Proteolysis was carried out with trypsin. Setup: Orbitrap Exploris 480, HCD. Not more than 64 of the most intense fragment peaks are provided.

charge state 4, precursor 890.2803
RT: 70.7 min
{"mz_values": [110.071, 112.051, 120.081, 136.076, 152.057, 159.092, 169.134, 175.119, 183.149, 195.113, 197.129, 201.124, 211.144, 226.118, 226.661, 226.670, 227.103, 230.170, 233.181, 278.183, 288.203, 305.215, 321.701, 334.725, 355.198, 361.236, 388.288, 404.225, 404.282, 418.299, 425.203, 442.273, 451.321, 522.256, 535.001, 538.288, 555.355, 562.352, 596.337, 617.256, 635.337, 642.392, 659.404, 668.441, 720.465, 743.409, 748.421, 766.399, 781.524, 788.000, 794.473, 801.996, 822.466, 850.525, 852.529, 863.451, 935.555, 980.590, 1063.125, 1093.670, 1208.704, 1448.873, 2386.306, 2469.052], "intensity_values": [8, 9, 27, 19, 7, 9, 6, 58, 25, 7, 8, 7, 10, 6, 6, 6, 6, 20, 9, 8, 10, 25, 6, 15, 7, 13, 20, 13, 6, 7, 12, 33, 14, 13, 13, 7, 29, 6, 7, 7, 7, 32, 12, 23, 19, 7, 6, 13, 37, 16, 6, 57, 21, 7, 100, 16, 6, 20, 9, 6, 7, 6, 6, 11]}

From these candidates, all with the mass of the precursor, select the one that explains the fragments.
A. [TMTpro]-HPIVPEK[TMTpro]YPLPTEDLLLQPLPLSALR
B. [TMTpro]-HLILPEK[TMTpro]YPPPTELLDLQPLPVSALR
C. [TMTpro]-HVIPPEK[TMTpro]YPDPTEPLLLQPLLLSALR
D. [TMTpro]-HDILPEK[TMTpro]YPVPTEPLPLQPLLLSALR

(B)

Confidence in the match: almost certain, 99%
Marked peaks:
- immonium H, 110.071
- immonium Y, 136.076
- int. PV-CO, 169.134
- y1, 175.119
- int. LP-CO, 183.149
- int. PP, 195.113
- int. PV, 197.129
- int. LP, 211.144
- int. QP, 226.118
- int. PE, 227.103
- b2 2+, 278.183
- y2, 288.203
- cleaved tag, 305.215
- y6 2+, 321.701
- b3 2+, 334.725
- int. PVSA, 355.198
- int. PPTE, 425.203
- b1, 442.273
- int. PPPTE, 522.256
- b8 3+, 535.001
- int. PPTEL, 538.288
- b2, 555.355
- int. EK[TMTpro], 562.352
- y11-NH3 2+, 596.337
- int. PPPTEL, 635.337
- y6, 642.392
- int. PEK[TMTpro], 659.404
- b3, 668.441
- b7 2+, 720.465
- b4, 781.524
- b8 2+, 801.996
- int. PEK[TMTpro]Y, 822.466
- b9 2+, 850.525
- y8, 852.529
- y9, 980.590
- y10, 1093.670
- y11, 1208.704